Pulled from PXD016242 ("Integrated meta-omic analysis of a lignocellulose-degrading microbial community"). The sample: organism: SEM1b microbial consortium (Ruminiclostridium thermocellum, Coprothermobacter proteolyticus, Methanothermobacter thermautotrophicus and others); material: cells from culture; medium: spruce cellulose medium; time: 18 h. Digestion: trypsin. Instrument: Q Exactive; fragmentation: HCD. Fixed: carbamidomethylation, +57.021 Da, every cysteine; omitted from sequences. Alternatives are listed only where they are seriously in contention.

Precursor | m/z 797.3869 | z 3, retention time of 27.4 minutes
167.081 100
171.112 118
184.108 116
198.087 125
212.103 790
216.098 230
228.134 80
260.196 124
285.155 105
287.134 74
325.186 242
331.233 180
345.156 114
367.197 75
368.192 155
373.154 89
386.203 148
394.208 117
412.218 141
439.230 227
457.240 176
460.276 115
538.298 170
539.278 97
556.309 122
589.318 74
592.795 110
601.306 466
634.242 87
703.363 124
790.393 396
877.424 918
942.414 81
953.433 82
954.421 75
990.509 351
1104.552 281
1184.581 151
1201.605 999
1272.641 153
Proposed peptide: GLNTAVGDEGGFAPNLSSNEEALK (0.99)
Mods: none; Formula: C101H160N28O39; Theoretical neutral mass: 2389.1397 Da; Error: -0.4 ppm; Intensity explained: 92%; Backbone bonds with an ion: 16 of 23; From protein: Enolase (eno, A0A1H3A0H0); Measured neutral mass: 2389.139 Da; Stretches of unproven order: G1-L2, G7-F12, L23-K24
Matched peaks: 260.196 is y2, 331.233 is y3, 460.276 is y4, 589.318 is y5, 703.363 is y6, 790.393 is y7, 877.424 is y8, 990.509 is y9, 1104.552 is y10, 1201.605 is y11, 601.306 is y11^2+, 1272.641 is y12, 171.112 is b2, 285.155 is b3, 386.203 is b4, 457.240 is b5, 556.309 is b6, 1184.581 is y11-NH3, 592.795 is y11-NH3^2+, 368.192 is b4-H2O, 439.230 is b5-H2O, 538.298 is b6-H2O, 539.278 is b6-NH3, 953.433 is b11-H2O, 954.421 is b11-NH3, 184.108 is int. PN-CO, 198.087 is int. NT-H2O, 212.103 is int. PN, 216.098 is int. NT, 228.134 is int. LN, 287.134 is int. NTA, 325.186 is int. PNL, 412.218 is int. PNLS